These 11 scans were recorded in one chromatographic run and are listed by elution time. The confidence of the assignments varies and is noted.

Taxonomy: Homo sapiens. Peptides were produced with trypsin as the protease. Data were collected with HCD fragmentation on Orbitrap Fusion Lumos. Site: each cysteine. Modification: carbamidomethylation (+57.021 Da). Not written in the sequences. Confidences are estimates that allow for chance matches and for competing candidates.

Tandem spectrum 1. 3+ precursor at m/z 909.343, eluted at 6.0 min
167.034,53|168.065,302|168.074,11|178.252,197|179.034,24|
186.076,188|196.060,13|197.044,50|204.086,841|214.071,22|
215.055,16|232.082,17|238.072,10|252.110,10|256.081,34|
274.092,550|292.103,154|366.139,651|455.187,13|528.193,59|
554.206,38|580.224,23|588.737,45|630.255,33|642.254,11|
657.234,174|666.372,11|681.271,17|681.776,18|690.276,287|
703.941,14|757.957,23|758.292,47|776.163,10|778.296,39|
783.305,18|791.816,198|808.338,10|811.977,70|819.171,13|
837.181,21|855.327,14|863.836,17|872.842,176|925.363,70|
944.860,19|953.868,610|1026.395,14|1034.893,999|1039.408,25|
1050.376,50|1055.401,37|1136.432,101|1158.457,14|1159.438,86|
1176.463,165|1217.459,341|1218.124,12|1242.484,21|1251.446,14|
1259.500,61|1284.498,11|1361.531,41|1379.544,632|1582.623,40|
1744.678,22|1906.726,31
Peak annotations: y4 554.206, y6 +SH 778.296, y7 +F 925.363, y8 +N 1039.408, b2 +HN 252.110, b6 783.305, ox HexNAc-2H2O 168.065, ox HexNAc-H2O 186.076, ox HexNAc 204.086, ox NeuAc-H2O 274.092, ox NeuAc 292.103, ox HexHexNAc 366.139, ox Hex2HexNAc 528.193, Y0++ 588.737, ox HexHexNAcNeuAc 657.234, Y1++ 690.276, Y2++ 791.816, Y3++ 872.842, Y4++ 953.868, Y5++ 1034.893, Y0 1176.463, Y1 1379.544, Y2 1582.623, Y3 1744.678, Y4 1906.726
Sequence: HN[Glycan:HexNAc3Hex4NeuAc1]FSHCCSK picked at isotope +1 (90%)
Intensity explained: 79%; Measured neutral mass: 2725.007 Da (M+1 peak); Order not fixed by the main ion series: S4-H5, C7-K9

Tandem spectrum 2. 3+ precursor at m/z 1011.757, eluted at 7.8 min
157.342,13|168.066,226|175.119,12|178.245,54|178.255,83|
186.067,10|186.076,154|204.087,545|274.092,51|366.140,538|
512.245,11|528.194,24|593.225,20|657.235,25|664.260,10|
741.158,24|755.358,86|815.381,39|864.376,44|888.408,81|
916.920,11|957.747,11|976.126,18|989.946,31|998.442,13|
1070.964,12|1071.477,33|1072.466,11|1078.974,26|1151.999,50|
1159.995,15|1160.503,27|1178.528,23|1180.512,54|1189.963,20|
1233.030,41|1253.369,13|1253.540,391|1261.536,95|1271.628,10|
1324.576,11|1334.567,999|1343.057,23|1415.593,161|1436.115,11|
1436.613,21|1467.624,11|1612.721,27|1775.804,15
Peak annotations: no assignments
Sequence: unidentified
Measured neutral mass: 3032.249 Da

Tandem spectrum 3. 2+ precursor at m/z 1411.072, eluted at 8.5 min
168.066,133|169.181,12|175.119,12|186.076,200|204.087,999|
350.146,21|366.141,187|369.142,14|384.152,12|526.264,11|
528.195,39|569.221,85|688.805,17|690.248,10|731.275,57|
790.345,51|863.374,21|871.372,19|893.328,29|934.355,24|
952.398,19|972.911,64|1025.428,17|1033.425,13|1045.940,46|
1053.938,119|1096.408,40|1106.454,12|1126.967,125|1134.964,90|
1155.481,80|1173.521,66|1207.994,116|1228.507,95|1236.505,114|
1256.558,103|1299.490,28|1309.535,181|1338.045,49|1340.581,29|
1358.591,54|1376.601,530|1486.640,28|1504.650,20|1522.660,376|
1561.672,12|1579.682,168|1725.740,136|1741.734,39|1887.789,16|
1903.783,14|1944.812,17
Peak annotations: y1 +R 175.119, y4 +STY 526.264, b3-H2O 369.142, ox HexNAc-2H2O 168.066, ox HexNAc-H2O 186.076, ox HexNAc 204.087, ox HexHexNAc 366.141, ox Hex2HexNAc 528.195, Y1++ 688.805, Y2++ 790.345, Y2+Fuc++ 863.374, Y3++ 871.372, Y4++ 952.398, Y5++ 1033.425, Y0 1173.521, Y1 1376.601, Y1+Fuc 1522.660, Y2 1579.682, Y2+Fuc 1725.740, Y3 1741.734, Y4 1903.783
Sequence: EEQFN[Glycan:HexNAc5Hex3Fuc1]STYR (90%)
Intensity explained: 64%; Measured neutral mass: 2820.129 Da; Order not fixed by the main ion series: E1-N5, S6-Y8

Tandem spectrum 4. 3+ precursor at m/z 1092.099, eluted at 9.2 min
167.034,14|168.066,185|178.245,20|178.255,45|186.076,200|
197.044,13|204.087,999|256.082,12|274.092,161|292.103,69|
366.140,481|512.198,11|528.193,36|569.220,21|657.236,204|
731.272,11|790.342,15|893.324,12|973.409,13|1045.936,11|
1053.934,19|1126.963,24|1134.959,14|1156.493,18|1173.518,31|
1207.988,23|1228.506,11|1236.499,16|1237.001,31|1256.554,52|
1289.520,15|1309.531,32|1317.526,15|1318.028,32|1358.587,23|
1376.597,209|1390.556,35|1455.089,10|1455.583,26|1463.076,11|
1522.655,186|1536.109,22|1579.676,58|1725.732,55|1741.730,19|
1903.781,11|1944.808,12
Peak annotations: no assignments
Sequence: unknown
Measured neutral mass: 3273.275 Da

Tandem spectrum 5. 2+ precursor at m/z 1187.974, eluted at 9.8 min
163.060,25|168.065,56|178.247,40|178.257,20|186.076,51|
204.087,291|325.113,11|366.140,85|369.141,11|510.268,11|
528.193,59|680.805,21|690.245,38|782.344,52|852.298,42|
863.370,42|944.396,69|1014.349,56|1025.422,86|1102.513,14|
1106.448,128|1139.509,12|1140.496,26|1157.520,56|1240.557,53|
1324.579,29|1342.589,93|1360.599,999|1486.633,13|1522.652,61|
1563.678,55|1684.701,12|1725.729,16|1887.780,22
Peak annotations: no assignments
Sequence: unidentified
Measured neutral mass: 2373.933 Da

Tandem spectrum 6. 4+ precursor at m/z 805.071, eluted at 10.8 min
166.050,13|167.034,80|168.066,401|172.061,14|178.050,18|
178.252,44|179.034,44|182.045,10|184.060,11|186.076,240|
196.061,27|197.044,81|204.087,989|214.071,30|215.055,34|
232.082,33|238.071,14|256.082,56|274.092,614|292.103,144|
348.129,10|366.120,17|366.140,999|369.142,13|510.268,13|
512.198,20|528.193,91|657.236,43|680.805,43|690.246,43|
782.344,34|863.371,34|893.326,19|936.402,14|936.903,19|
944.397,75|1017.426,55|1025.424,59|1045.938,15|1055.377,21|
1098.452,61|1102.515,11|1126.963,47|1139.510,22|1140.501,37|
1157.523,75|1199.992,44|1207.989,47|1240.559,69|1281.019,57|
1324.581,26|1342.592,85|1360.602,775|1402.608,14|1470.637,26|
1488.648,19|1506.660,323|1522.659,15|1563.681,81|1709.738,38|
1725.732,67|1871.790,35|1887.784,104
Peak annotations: no assignments
Sequence: unknown
Measured neutral mass: 3216.255 Da

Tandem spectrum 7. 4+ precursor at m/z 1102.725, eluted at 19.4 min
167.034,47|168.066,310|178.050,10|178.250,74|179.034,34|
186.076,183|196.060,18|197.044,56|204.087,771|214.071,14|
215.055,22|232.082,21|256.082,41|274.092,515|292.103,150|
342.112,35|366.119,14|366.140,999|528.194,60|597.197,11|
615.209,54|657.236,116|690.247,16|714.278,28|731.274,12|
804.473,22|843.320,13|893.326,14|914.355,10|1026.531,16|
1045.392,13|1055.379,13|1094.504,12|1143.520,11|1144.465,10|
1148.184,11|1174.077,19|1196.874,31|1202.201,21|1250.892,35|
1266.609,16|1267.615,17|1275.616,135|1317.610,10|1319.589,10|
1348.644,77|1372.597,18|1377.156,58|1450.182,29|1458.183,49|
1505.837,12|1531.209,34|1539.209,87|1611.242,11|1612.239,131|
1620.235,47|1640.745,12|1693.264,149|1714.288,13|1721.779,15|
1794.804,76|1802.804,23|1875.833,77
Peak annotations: y2 +CY 342.112, y5 +DGT 615.209, y6 +V 714.278, y7 +E 843.320, y8 +A 914.355, y9 +M 1045.392, y10 +V 1144.465, b8 804.473, y5-H2O 597.197, ox HexNAc-2H2O 168.066, ox HexNAc-H2O 186.076, ox HexNAc 204.087, ox NeuAc-H2O 274.092, ox NeuAc 292.103, ox HexHexNAc 366.140, ox Hex2HexNAc 528.194, ox HexHexNAcNeuAc 657.236, Y0++ 1174.077, Y1++ 1275.616, Y1+Fuc++ 1348.644, Y2++ 1377.156, Y2+Fuc++ 1450.182, Y3++ 1458.183, Y4++ 1539.209, Y5++ 1620.235
Sequence: LAGKPTHVN[Glycan:HexNAc4Hex5Fuc1NeuAc1]VSVVMAEVDGTCY picked at isotope +1 (90%)
Intensity explained: 77%; Measured neutral mass: 4406.871 Da (M+1 peak); Order not fixed by the main ion series: L1-V8, N9-V12, D18-T20, C21-Y22

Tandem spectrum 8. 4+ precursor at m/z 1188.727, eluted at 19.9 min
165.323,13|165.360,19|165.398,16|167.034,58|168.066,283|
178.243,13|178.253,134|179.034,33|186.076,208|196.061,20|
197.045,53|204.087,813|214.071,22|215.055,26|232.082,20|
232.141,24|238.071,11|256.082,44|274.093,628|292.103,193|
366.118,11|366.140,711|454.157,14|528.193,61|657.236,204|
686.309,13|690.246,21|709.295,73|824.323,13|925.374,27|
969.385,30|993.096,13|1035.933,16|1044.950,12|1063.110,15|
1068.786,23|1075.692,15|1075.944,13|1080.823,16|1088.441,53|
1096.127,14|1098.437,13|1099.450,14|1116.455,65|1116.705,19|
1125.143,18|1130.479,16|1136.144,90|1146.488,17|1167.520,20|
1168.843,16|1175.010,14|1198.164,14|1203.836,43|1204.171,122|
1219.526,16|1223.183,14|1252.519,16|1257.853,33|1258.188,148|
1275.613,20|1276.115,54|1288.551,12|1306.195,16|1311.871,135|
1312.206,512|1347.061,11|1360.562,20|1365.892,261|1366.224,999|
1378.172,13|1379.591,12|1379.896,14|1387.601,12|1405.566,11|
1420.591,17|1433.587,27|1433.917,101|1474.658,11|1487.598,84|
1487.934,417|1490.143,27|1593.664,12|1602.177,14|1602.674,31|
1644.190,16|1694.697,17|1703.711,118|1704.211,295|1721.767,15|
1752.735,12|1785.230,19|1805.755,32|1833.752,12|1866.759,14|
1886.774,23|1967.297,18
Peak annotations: no assignments
Sequence: no confident match
Measured neutral mass: 4750.879 Da

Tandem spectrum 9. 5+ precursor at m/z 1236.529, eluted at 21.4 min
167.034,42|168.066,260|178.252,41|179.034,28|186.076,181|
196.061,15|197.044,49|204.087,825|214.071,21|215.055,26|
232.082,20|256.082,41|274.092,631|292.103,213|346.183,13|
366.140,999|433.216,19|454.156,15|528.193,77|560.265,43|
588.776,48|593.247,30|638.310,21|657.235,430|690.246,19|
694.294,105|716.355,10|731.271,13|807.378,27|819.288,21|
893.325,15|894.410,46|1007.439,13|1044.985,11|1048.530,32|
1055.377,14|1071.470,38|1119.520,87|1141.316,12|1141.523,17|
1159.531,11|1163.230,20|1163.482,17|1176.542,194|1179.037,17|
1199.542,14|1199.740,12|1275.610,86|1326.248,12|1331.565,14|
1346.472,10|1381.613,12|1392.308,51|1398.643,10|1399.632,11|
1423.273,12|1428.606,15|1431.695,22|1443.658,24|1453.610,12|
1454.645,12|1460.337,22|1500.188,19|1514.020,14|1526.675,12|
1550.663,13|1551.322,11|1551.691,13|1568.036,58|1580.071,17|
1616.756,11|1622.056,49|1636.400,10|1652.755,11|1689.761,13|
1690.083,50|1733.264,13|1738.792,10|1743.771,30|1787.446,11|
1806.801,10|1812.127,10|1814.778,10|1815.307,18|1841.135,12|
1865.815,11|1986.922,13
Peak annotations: y3 +GNR 346.183, y4 +S 433.216, y5 +C 593.247, y6 +T 694.294, y7 +I 807.378, y8 +S 894.410, y10 +PQ 1119.520, y10++ 560.265, y11 +G 1176.542, y11++ 588.776, y12 +V 1275.610, y12++ 638.310, y14 +GV 1431.695, y14++ 716.355, y19++ 1007.439, y20++ +Q 1071.470, b9 1048.530, b25++ 1398.643, ox HexNAc-2H2O 168.066, ox HexNAc-H2O 186.076, ox HexNAc 204.087, ox NeuAc-H2O 274.092, ox NeuAc 292.103, ox HexHexNAc 366.140, ox Hex2HexNAc 528.193, ox HexHexNAcNeuAc 657.235, Y1+++ 1392.308, Y3+++ 1514.020, Y4+++ 1568.036, Y5+++ 1622.056
Sequence: LSVDKDQYVEPEN[Glycan:HexNAc4Hex5NeuAc2]VTIQCDSGYGVVGPQSITCSGNR picked at isotope +2 (90%)
Intensity explained: 82%; Measured neutral mass: 6177.609 Da (M+2 peak); Order not fixed by the main ion series: L1-V9, E10-I16, C18-Y22, G23-V24, P27-Q28, G34-R36

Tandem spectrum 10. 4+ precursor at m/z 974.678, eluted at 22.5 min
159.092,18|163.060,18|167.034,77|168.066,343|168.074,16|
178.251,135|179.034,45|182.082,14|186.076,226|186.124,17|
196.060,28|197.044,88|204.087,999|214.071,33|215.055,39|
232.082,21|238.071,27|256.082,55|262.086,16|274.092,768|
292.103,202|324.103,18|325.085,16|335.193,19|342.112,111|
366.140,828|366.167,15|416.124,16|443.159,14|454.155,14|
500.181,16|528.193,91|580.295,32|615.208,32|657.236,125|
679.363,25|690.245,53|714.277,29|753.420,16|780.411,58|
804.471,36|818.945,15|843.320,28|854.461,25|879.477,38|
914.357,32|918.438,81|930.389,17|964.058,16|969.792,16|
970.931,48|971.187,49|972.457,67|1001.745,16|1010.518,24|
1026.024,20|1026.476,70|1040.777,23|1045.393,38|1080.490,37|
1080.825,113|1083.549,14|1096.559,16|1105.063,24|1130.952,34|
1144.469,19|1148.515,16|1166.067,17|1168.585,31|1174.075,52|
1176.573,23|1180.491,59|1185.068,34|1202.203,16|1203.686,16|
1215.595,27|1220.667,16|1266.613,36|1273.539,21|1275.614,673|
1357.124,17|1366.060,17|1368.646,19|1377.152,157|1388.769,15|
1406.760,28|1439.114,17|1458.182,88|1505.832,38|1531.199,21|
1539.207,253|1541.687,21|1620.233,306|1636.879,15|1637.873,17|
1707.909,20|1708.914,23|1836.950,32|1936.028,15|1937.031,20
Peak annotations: y1 +Y 182.082, y2 +C 342.112, y3 +T 443.159, y4 +G 500.181, y5 +D 615.208, y6 +V 714.277, y7 +E 843.320, y8 +A 914.357, y9 +M 1045.393, y10 +V 1144.469, b8 804.471, b12 1203.686, y2-H2O 324.103, ox HexNAc-2H2O 168.066, ox HexNAc-H2O 186.076, ox HexNAc 204.087, ox NeuAc-H2O 274.092, ox NeuAc 292.103, ox HexHexNAc 366.140, ox Hex2HexNAc 528.193, ox HexHexNAcNeuAc 657.236, Y2+++ 918.438, Y3+++ 972.457, Y4+++ 1026.476, Y5+++ 1080.490, Y0++ 1174.075, Y1++ 1275.614, Y2++ 1377.152, Y3++ 1458.182, Y4++ 1539.207, Y5++ 1620.233, internal-GK 186.124, internal-TC 262.086, Y5+++ isotope 1080.825
Sequence: LAGKPTHVN[Glycan:HexNAc3Hex4NeuAc1]VSVVMAEVDGTCY (90%)
Intensity explained: 76%; Measured neutral mass: 3894.683 Da; Order not fixed by the main ion series: L1-V8, N9-V12

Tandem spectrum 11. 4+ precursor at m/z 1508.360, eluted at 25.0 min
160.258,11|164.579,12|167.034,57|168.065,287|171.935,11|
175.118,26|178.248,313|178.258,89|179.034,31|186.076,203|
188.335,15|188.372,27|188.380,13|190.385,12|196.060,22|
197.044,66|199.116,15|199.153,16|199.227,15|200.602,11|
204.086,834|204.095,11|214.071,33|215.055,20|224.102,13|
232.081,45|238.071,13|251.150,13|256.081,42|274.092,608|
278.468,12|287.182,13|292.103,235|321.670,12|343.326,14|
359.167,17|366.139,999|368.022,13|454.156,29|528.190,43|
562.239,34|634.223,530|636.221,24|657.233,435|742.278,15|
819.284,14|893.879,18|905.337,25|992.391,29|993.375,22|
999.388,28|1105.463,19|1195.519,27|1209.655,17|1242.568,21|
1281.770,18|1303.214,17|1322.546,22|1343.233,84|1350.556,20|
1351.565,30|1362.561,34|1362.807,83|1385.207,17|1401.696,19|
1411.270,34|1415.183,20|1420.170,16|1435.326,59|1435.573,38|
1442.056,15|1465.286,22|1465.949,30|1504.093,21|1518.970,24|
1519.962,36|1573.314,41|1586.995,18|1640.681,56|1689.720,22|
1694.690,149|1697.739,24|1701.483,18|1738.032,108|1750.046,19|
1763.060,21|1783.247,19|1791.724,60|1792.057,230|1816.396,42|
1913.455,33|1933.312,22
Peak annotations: y1 +R 175.118, y5 742.278, y6 +Y 905.337, y7 +S 992.391, y8 +I 1105.463, y11 +GST 1350.556, b3 +SRD 359.167, b5 +CD 634.223, b9 999.388, b11 +PV 1195.519, b25-H2O++ 1351.565, ox HexNAc-2H2O 168.065, ox HexNAc-H2O 186.076, ox HexNAc 204.086, ox NeuAc-H2O 274.092, ox NeuAc 292.103, ox HexHexNAc 366.139, ox Hex2HexNAc 528.190, ox HexHexNAcNeuAc 657.233, Y1+++ 1343.233, Y4+++ 1518.970
Sequence: SRDCDPPGNPVHGYFEGNN[Glycan:HexNAc4Hex5NeuAc2]FTLGSTISYYCEDR picked at isotope +1 (90%)
Intensity explained: 64%; Measured neutral mass: 6029.411 Da (M+1 peak); Order not fixed by the main ion series: S1-D3, C4-D5, P6-N9, P10-V11, H12-L22, G23-T25, Y29-D32